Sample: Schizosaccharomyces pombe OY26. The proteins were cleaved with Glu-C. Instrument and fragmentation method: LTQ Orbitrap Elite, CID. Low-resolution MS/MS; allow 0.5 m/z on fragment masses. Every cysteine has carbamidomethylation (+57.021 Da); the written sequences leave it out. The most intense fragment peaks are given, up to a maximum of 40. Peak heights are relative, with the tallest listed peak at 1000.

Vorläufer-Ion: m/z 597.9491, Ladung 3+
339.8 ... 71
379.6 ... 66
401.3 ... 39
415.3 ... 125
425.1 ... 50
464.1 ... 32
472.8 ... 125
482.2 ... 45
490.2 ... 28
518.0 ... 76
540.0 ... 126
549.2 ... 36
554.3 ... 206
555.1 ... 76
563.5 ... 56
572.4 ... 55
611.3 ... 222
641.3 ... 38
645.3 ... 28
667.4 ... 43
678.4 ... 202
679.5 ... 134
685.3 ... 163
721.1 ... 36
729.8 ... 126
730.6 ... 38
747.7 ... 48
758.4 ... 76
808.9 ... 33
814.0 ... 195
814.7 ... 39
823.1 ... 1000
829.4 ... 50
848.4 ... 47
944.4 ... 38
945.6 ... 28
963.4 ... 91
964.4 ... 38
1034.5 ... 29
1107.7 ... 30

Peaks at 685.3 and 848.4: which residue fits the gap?
Subtraction gives 163.1, which matches the residue mass of tyrosine (Y) (163.1).

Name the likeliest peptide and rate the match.
LRDPEFADYLHTWE - 99%

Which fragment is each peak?
b7++ = 415.3; b8++ = 472.8; b9++ = 554.3; b5 = 611.3; y5 = 685.3; b12++ = 729.8; b6 = 758.4; b13-H2O++ = 814.0; b13++ = 823.1; b7 = 829.4; y6 = 848.4; b8 = 944.4; b8 iso1 = 945.6; y7 = 963.4; y7 iso1 = 964.4; y8 = 1034.5

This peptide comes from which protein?
ATP-dependent 6-phosphofructokinase (pfk1, O42938), residues 553 to 566.

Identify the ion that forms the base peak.
The peak at m/z 823.1 is assigned to b13++, which represents the first 13 residues (LRDPEFADYLHTW), charge 2+.

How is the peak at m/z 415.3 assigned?
The peak at m/z 415.3 is the ion b7++, which here means the first 7 residues (LRDPEFA), charge 2+.

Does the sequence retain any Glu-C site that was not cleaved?
Count: 1. Location: after E5.